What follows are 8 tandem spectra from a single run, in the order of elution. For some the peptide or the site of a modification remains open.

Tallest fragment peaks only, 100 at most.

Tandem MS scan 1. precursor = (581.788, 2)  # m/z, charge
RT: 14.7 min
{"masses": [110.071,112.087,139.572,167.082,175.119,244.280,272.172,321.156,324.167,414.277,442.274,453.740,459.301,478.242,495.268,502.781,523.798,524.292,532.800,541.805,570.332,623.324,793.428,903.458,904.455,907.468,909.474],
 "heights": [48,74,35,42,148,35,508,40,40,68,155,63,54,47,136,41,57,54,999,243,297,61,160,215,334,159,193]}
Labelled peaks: 175.12: y1+; 272.17: y2+; 442.27: b1+; 570.33: b2+; 495.27: y5-H3PO4+; 623.32: y6-H3PO4+; 793.43: b5-H3PO4+; 414.28: a1+; 532.80: p-H3PO4++; 110.07: imm(H); 112.09: imm(R-NH3)
First choice: (+304.21)-HQPGS(+79.97)PR
Confidence: weak, 60%

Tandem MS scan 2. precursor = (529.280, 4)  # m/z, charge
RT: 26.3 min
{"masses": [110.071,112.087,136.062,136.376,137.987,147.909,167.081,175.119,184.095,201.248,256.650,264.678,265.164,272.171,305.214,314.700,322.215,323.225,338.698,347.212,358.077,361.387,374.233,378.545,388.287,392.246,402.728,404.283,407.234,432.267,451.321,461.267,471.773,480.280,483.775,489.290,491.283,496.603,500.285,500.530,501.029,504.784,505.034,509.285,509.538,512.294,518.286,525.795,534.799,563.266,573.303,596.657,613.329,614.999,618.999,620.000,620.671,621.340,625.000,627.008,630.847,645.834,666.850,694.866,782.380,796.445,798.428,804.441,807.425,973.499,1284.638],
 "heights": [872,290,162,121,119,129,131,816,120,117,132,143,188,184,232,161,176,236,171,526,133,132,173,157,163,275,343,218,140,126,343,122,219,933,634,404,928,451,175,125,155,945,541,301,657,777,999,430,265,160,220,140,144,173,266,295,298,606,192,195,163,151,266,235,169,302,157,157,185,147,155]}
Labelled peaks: 175.12: y1+; 432.27: y3+; 265.16: y4++; 314.70: y5++; 407.23: y7++; 491.28: y9++; 404.28: b1+; 483.78: b6++; 512.29: y4-NH3+; 256.65: y4-NH3++; 796.45: y7-NH3+; 525.80: y10-H3PO4++; 518.29: b7-H3PO4++; 630.85: b10-H3PO4++; 694.87: b11-H3PO4++; 504.78: p-H3PO4++++; 110.07: imm(H); 112.09: imm(R-NH3); 305.21: tag ion; 505.03: p-H3PO4++++ 13C
First choice: (+304.21)-VHRGPDS(+79.97)PAGQVPTRR
Confidence: strong, 95%

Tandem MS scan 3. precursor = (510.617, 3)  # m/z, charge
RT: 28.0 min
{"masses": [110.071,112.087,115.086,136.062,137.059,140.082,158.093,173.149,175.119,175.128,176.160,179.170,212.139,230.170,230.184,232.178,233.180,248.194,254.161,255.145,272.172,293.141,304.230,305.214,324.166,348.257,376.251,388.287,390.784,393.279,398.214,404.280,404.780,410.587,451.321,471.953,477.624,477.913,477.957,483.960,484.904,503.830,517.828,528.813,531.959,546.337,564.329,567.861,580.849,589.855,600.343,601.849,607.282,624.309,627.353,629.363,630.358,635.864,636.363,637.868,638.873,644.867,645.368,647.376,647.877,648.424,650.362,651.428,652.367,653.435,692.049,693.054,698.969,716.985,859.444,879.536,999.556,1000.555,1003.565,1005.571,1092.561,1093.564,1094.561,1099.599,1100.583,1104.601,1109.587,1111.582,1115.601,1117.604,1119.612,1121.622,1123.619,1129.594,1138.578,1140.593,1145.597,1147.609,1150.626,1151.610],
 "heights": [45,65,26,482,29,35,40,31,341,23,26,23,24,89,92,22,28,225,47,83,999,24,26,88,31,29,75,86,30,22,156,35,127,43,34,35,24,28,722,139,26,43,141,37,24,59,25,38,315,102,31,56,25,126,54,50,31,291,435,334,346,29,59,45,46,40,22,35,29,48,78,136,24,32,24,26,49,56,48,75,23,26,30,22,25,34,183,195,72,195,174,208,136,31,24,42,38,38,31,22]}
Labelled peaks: 175.12: y1+; 272.17: y2+; 376.25: b1+; 404.78: b2++; 517.83: b4++; 546.34: b5++; 158.09: y1-NH3+; 254.16: y2-H2O+; 255.15: y2-NH3+; 398.21: y4-H3PO4+; 624.31: y6-H3PO4+; 528.81: y7-H3PO4++; 580.85: b6-H3PO4++; 348.26: a1+; 477.96: p-H3PO4+++; 112.09: imm(R-NH3); 305.21: tag ion
First choice: (+304.21)-AK(+304.21)PEGS(+79.97)PR
Confidence: strong, 85%

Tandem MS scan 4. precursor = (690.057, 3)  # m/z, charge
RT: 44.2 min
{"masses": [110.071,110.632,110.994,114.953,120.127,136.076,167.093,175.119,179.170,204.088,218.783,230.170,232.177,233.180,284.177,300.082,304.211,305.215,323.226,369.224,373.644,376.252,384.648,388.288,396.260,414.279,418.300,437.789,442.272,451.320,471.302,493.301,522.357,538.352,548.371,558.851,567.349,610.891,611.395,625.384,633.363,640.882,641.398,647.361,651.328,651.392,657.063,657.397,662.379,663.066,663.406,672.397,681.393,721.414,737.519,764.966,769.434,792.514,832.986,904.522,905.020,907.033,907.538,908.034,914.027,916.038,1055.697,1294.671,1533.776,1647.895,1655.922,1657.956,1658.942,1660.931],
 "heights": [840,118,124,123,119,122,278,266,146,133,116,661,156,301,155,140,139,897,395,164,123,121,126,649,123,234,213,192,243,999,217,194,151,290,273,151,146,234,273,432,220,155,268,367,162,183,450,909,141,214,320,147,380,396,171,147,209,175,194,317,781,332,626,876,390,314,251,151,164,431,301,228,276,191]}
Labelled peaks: -
First choice: unidentified

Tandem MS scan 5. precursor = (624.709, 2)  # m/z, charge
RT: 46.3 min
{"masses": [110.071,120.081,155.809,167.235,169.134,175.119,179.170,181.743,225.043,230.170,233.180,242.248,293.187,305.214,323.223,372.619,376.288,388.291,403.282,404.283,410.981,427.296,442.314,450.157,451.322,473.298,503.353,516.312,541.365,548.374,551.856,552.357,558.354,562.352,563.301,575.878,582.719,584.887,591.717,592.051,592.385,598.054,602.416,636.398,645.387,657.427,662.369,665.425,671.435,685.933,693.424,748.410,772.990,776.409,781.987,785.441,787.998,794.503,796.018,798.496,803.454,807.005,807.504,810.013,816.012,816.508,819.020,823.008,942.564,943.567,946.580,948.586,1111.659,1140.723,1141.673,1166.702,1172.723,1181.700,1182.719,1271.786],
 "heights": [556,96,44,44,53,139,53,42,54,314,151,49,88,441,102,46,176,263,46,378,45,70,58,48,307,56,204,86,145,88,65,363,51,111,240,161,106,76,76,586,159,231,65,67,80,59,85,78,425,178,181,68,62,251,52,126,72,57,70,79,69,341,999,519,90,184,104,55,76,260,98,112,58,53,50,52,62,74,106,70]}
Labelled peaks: -
First choice: unknown

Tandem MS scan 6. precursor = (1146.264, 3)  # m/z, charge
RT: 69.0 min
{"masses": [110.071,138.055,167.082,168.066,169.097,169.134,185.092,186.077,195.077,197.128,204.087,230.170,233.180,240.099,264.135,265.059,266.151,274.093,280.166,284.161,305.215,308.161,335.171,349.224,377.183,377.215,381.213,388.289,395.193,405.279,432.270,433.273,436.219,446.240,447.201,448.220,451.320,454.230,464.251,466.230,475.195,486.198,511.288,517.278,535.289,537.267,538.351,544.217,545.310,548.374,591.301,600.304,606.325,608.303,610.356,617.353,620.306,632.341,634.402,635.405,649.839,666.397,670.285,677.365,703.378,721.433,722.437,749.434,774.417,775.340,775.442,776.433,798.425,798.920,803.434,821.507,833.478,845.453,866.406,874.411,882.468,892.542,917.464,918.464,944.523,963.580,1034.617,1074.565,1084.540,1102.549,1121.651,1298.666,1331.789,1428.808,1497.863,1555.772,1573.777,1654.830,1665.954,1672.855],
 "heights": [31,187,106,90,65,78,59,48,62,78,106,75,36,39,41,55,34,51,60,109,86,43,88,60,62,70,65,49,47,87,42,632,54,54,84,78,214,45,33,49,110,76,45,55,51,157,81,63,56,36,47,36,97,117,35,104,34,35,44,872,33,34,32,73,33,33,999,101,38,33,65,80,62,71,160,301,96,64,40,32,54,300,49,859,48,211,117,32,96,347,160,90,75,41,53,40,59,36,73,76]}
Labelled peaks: -
First choice: unidentified

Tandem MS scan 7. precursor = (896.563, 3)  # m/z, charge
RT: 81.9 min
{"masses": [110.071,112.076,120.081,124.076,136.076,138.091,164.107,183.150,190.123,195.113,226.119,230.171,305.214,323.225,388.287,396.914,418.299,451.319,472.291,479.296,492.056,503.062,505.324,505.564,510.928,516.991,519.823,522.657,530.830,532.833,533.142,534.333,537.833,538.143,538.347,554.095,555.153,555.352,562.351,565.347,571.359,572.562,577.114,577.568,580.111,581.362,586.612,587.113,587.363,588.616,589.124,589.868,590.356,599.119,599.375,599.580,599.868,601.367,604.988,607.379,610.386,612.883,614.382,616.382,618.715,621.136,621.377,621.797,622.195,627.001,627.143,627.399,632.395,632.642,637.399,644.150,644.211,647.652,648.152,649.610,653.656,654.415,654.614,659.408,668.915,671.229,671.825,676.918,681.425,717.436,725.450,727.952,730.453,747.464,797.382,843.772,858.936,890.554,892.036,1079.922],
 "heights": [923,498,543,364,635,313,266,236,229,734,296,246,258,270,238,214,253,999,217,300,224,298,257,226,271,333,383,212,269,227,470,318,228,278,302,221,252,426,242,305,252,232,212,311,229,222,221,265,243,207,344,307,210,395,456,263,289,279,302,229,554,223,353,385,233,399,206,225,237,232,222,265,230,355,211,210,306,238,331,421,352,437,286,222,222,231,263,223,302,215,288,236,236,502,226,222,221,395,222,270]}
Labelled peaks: -
First choice: unassigned

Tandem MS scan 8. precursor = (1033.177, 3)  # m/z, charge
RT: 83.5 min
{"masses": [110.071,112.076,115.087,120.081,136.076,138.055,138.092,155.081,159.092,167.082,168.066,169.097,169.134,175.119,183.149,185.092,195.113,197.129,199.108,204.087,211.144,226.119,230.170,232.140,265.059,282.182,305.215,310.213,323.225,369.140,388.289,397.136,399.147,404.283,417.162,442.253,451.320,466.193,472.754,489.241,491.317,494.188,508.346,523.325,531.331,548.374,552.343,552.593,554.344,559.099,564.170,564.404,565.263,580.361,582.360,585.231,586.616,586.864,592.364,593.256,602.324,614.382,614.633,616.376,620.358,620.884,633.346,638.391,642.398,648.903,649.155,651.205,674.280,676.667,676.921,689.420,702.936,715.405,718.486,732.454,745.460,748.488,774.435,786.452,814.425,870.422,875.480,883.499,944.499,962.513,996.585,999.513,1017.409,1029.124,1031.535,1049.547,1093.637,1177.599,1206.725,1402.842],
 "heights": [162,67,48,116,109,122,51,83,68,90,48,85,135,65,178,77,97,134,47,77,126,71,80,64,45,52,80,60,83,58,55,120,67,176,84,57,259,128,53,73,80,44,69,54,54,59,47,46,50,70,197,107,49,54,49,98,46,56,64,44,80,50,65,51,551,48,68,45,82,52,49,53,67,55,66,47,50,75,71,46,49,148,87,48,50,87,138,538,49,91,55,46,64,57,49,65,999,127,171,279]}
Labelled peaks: -
First choice: no reliable match

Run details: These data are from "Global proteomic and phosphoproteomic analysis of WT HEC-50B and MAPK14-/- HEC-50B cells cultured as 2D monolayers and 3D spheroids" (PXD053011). Taxonomy: Homo sapiens. The study asks how 3D spheroid culture, which mimics malignant peritoneal effusion, changes the proteome and phosphoproteome of high grade endometrial carcinoma cells, and whether the kinase MAPK14 (p38a) is needed for these changes. Wild type and MAPK14 knockout HEC-50B cells were grown as 2D monolayers or 3D spheroids for 12 days in biological triplicate, then TMTpro 16plex labelled and pooled. These runs are the phosphopeptide-enriched fractions of the pooled plex. The sample: strain: HEC-50B; material: cells; time: 12 days culture; extract: phosphopeptides (Fe-NTA enrichment); mixed conditions: wild type and MAPK14 knockout, 2D monolayer and 3D spheroid; fraction: 1. The peptides result from digestion with trypsin. The mass spectrometer used was Orbitrap Exploris 480, with HCD as the fragmentation method.